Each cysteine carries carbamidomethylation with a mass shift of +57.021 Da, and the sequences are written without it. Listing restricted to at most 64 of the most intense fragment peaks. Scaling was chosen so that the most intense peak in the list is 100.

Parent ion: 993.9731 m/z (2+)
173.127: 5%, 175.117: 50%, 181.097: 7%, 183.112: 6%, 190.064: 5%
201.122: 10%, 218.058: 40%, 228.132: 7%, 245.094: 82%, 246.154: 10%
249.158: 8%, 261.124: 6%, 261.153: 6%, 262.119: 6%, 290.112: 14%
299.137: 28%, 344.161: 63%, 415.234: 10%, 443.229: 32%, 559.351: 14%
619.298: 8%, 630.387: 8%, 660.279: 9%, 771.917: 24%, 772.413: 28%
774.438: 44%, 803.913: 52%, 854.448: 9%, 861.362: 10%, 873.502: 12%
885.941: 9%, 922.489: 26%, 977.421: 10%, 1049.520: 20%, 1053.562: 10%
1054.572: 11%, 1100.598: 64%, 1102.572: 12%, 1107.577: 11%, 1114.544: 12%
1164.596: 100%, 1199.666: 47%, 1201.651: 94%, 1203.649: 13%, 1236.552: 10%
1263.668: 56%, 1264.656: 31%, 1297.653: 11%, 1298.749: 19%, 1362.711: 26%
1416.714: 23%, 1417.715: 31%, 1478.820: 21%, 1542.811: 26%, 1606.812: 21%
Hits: {"GCYPM(+15.99)VVGSM(+15.99)VGSASLIAR": "very strong, 99%"}
Molecular formula: C83H139N23O27S3 | Theoretical neutral mass: 1985.9373 Da | Mass error: -2.8 ppm | Intensity explained: 54% | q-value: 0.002 | Residues whose order the peaks leave open: G1-C2, P4-V6, S9-M10, G12-S13, S15-I17
Matched peaks: y1 175.117; y2 246.154; y5 559.351; y6 630.387; y8 774.438; y9 873.502; y11 1107.577; y12 1164.596; y13 1263.668; y16 1606.812; y16²⁺ 803.913; b2 218.058; y12-CH4SO 1100.598; y13-CH4SO 1199.666; y16-CH4SO 1542.811; y16-CH4SO²⁺ 771.917; b6-CH4SO 660.279; a2 190.064; int PM(+15.99)V 344.161; int PM(+15.99)VV 443.229; y16-CH4SO²⁺+i 772.413

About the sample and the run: The proteins underwent trypsin digestion. MS instrument: Q Exactive.